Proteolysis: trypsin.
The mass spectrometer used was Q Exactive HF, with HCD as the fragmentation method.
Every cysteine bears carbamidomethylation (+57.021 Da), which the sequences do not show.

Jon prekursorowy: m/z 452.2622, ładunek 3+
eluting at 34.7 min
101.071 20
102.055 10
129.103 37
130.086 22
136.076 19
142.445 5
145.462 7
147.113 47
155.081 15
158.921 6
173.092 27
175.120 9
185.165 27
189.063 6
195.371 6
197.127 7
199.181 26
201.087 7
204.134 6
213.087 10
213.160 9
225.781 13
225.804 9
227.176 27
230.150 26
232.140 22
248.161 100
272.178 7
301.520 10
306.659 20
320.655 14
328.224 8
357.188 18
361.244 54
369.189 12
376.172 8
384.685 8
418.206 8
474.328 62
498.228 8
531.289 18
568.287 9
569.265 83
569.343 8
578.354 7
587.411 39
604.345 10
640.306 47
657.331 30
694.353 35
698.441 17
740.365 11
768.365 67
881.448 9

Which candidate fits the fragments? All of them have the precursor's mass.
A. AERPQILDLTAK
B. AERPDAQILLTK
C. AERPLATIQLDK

B, AERPDAQILLTK. b and y ions that find a matching peak: 3 for A, 13 for B and 3 for C.

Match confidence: confident
Marked peaks:
101.07,immonium Q
102.06,immonium E
129.10,y1-H2O+
130.09,y1-NH3+
147.11,y1+
173.09,a2+
199.18,internal-IL-CO
201.09,b2+
213.09,internal-PD
227.18,internal-IL
230.15,y2-H2O+
248.16,y2+
320.66,b6++
328.22,internal-LLT
357.19,b3+
361.24,y3+
369.19,internal-RPD
376.17,b7-NH3++
384.69,b7++
474.33,y4+
498.23,internal-ERPD
569.27,b5+
587.41,y5+
640.31,b6+
698.44,y6-NH3+
740.37,a7+
768.37,b7+
881.45,b8+